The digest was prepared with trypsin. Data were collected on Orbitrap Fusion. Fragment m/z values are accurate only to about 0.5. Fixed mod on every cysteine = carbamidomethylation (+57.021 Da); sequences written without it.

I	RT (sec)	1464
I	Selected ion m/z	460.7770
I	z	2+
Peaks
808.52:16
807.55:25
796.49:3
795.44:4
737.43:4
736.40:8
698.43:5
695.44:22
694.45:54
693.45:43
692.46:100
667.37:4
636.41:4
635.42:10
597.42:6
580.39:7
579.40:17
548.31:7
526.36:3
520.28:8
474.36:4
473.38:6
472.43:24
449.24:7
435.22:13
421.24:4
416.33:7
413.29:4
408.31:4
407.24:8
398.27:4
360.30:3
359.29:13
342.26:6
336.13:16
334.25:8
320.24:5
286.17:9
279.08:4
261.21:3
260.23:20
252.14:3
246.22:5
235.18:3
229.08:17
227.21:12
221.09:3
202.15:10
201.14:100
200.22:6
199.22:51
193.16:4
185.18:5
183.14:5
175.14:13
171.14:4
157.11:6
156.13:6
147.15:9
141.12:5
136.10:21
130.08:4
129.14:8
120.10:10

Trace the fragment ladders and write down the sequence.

At charge 2+, a precursor m/z of 460.7770 gives a neutral mass of 919.539 Da.

For the y series, read from the C-terminus and start from water plus a proton (19.018):
y1 147.15: +128.13 = K/Q
y2 260.23: +113.08 = L/I
y3 359.29: +99.06 = V
y4 416.33: +57.04 = G
y5 579.40: +163.07 = Y
y6 694.45: +115.05 = D
y7 807.55: +113.10 = L/I
Final y -> MH+: 113.00 = L/I

Peptide matched to the spectrum: LLDYGVIK, computed mass 919.538 Da. The steps do not tell L from I or K from Q, so the letters chosen there are not shown by the ladders.

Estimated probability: 99%
Fragment assignments: 129.14 (y1-H2O) | 136.10 (imm. Y) | 147.15 (y1) | 199.22 (a2) | 227.21 (b2) | 260.23 (y2) | 359.29 (y3) | 360.30 (y3 isotope) | 398.27 (y4-H2O) | 416.33 (y4) | 579.40 (y5) | 580.39 (y5 isotope) | 694.45 (y6) | 695.44 (y6 isotope) | 807.55 (y7) | 808.52 (y7 isotope)